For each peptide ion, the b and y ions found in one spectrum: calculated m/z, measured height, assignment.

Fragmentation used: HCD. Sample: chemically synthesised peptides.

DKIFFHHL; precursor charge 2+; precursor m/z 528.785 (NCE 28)
132.102 / 5% y1;
244.129 / 79% b2;
269.161 / 63% y2;
350.682 / 1% y5^2;
357.213 / 53% b3;
394.708 / 1% b6^2;
406.220 / 33% y3;
407.224 / 10% y6^2;
463.238 / 26% b7^2;
471.271 / 33% y7^2;
504.282 / 10% b4;
553.288 / 28% y4;
651.350 / 4% b5;
700.357 / 100% y5;
788.409 / 20% b6;
813.441 / 73% y6;
925.468 / 2% b7

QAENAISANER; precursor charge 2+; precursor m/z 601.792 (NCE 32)
175.119 / 8% y1;
200.103 / 13% b2;
304.162 / 2% y2;
329.146 / 8% b3;
345.182 / 1% y6^2;
418.204 / 7% y3;
437.723 / 1% y8^2;
443.188 / 2% b4;
489.242 / 15% y4;
514.226 / 4% b5;
576.274 / 100% y5;
627.310 / 1% b6;
689.358 / 55% y6;
760.395 / 25% y7;
874.438 / 30% y8;
1003.480 / 32% y9;
1074.517 / 8% y10

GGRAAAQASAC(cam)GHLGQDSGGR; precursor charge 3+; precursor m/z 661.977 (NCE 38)
175.119 / 18% y1;
342.183 / 7% b8^2;
376.194 / 55% y4;
413.226 / 7% b5;
463.726 / 12% y9^2;
484.263 / 13% b6;
491.221 / 8% y5;
598.273 / 16% b13^2;
607.770 / 7% y12^2;
612.321 / 16% b7;
619.279 / 7% y6;
676.301 / 100% y7;
683.358 / 9% b8;
770.390 / 15% b9;
789.385 / 62% y8;
804.868 / 8% b17^2;
841.427 / 20% b10;
926.444 / 9% y9;
983.465 / 19% y10;
1001.458 / 15% b11;
1058.480 / 41% b12;
1143.496 / 14% y11;
1214.533 / 7% y12

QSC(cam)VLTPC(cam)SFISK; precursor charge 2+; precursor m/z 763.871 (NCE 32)
147.113 / 19% y1;
216.098 / 8% b2;
234.145 / 20% y2;
347.229 / 5% y3;
376.129 / 15% b3;
419.710 / 9% y7^2;
475.197 / 4% b4;
494.297 / 3% y4;
581.329 / 10% y5;
741.360 / 4% y6;
838.413 / 100% y7;
939.460 / 48% y8;
1052.544 / 44% y9;
1151.613 / 13% y10;
1311.644 / 9% y11

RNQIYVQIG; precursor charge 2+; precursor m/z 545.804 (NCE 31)
189.123 / 27% y2;
256.651 / 7% b4^2;
271.151 / 1% b2;
317.182 / 4% y3;
338.182 / 24% b5^2;
387.716 / 11% b6^2;
399.210 / 8% b3;
416.250 / 1% y4;
451.746 / 2% b7^2;
508.288 / 2% b8^2;
512.294 / 39% b4;
675.357 / 70% b5;
692.398 / 1% y6;
774.426 / 49% b6;
902.484 / 100% b7